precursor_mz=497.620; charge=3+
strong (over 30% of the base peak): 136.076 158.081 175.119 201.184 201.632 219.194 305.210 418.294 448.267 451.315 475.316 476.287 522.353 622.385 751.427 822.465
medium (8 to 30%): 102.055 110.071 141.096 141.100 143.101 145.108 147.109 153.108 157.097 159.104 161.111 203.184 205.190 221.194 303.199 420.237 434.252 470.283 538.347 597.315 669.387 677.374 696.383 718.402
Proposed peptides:
1) (itraq8)-IGFEAM(ox)AK(itraq8) (prob. 99%)
Molecular formula: C53[13C]14H111N15[15N]2O18S; Intensity explained: 42%; Bonds covered: 7 of 7; Source protein: HMG box domain-containing protein (PTTT1_LOCUS46996, A0A8J9X7N9); Observed mass: 1489.838 Da
Matched peaks: [(451.315, "y1"), (522.353, "y2"), (669.387, "y3"), (418.294, "b1"), (475.316, "b2"), (622.385, "b3"), (751.427, "b4"), (822.465, "b5"), (476.287, "precursor-CH4SO 3+"), (102.055, "imm E"), (305.210, "intact tag")]

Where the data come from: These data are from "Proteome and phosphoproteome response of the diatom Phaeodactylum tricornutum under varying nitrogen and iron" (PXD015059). The specimen is from Phaeodactylum tricornutum. Sample details: material: cells. The peptides result from digestion with trypsin. Instrument used: LTQ Orbitrap Velos.